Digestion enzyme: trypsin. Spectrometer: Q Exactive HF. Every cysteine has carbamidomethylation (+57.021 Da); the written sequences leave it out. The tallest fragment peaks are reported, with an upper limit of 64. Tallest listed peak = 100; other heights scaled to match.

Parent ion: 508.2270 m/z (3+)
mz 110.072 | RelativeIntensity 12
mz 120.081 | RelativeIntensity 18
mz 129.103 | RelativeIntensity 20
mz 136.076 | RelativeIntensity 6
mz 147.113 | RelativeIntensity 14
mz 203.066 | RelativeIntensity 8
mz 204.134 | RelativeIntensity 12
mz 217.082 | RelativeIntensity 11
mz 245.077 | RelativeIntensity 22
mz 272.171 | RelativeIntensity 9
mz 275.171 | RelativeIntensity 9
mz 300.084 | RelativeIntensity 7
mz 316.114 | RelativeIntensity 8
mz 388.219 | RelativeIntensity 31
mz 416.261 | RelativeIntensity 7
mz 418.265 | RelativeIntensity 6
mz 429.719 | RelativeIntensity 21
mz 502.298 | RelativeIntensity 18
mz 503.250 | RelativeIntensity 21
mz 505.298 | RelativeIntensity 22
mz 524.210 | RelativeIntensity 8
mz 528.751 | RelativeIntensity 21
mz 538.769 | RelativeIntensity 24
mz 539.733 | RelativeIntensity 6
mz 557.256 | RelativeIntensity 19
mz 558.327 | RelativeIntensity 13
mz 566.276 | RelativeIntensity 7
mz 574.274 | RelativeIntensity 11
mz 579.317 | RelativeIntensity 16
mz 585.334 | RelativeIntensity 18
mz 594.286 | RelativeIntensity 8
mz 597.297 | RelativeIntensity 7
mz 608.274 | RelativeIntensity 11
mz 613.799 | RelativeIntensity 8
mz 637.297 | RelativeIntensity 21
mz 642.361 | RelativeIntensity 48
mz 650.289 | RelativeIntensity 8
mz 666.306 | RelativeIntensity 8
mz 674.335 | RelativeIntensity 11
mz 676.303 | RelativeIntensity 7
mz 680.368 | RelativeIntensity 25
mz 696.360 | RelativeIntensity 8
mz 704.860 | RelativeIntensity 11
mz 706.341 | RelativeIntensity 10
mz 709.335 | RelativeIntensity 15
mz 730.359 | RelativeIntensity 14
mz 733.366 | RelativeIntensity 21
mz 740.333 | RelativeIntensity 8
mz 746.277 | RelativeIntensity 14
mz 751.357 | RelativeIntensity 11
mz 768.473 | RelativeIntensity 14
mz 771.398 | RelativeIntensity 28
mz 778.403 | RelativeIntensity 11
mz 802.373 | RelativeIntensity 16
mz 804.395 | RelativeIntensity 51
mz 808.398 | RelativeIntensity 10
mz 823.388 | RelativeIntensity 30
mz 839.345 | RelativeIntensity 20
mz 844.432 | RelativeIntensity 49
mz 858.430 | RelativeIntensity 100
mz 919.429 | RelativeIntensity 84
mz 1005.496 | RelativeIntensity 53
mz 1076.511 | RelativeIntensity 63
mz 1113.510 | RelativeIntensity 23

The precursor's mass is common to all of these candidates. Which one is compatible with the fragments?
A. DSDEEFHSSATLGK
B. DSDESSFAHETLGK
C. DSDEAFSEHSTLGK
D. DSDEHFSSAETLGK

DSDEAFSEHSTLGK, listed as C. Matched b and y ions stand at 5 for A, 5 for B, 12 for C and 5 for D.

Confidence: 0.99
Annotated peaks: 110.072 Imm-H, 120.081 Imm-F, 129.103 y1-H2O+, 147.113 y1+, 203.066 b2+, 204.134 y2+, 300.084 b3-H2O+, 316.114 DEA internal, 418.265 y4+, 429.719 y8++, 503.250 y9++, 505.298 y5+, 538.769 y10++, 594.286 y11-H2O++, 642.361 y6+, 771.398 y7+, 858.430 y8+, 1005.496 y9+